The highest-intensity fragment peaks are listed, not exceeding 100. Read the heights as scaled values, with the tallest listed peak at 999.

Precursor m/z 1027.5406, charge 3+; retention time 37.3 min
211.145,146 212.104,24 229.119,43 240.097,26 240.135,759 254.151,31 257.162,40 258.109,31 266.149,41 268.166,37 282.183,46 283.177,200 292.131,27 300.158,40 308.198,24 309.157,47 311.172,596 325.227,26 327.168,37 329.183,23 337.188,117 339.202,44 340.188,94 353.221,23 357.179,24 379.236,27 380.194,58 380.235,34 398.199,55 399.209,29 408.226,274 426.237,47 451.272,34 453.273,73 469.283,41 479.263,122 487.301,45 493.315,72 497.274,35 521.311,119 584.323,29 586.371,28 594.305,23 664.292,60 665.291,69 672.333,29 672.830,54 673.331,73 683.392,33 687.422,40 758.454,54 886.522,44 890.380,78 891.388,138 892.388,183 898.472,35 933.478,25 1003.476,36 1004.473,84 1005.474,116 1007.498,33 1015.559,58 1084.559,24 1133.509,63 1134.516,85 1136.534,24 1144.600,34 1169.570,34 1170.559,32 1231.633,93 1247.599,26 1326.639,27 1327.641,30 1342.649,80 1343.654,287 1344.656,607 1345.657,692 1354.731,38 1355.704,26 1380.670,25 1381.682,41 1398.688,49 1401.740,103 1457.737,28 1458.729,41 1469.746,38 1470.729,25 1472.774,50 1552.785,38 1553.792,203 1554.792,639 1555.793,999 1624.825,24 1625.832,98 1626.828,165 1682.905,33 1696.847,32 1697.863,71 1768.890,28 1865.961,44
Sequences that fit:
1. GILHYVNTWGEQPLAGLSEEQATVQALR (0.90)
PTMs: none; Explained intensity: 8%; Bonds covered: 15 of 27; Protein: Putative Proteasome, beta subunit (NITMOv2_0803, A0A0K2G8F0); Location: 177-204; Protein's organism: Nitrospira moscoviensis; Observed mass: 3079.600 Da; Stretches of unproven order: G1-Y5, N7-T8, G10-Q12, P13-L14, G16-L17, Q25-R28
Ion assignments: {"1401.740": "y13", "1231.633": "y11", "1015.559": "y9", "758.454": "y7", "1472.774": "y14", "1398.688": "b12", "487.301": "y4", "886.522": "y8", "1381.682": "b12-H2O isotope", "687.422": "y6", "898.472": "b8", "1144.600": "y10", "1682.905": "y16", "683.392": "b6", "584.323": "b5", "586.371": "y5", "1380.670": "b12-H2O", "1084.559": "b9"}

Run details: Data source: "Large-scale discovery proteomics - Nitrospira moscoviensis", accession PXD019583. Species: Nitrospira moscoviensis. Conditions of this sample: strain: M-1; genome: NZ_CP011801.1; material: cells; medium: NOB mineral salts medium with nitrite; setting: membrane bioreactor, steady state; extract: membrane protein fraction (DDM solubilised). Proteins were proteolysed with trypsin. Analysis was carried out on Q Exactive.